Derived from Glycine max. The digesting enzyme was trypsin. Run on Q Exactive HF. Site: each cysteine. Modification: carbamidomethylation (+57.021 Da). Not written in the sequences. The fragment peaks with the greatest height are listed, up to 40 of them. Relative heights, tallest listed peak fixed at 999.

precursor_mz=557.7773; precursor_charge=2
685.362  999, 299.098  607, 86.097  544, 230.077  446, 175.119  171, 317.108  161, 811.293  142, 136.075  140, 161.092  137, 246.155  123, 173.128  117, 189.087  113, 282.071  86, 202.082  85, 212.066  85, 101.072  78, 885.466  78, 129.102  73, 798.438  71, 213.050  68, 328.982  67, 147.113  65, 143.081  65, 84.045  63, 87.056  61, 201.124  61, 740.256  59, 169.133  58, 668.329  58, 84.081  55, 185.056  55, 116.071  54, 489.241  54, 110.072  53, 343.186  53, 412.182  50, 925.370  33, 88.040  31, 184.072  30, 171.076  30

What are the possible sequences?
NDSIPVNEAR
Confidence: almost certain

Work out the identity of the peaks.
y1+ 175.119, y2+ 246.155, y4+ 489.241, y6+ 685.362, y6++ 343.186, y7+ 798.438, y8+ 885.466, b2+ 230.077, b3+ 317.108, y6-NH3+ 668.329, b2-H2O+ 212.066, b2-NH3+ 213.050, b3-H2O+ 299.098, b4-H2O+ 412.182, a1+ 87.056, a2+ 202.082, int(SI-CO) 173.128, int(SI) 201.124, imm(E-H2O) 84.045, imm(L/I) 86.097, imm(D) 88.040

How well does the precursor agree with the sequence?
-1.3 ppm, based on a calculated m/z of 557.7780.

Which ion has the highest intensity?
Peak at m/z 685.362, assigned y6+: the last 6 residues (PVNEAR), charge 1+.

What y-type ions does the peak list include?
y1, y2, y4, y6, y7 and y8.

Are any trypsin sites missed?
The peptide contains none.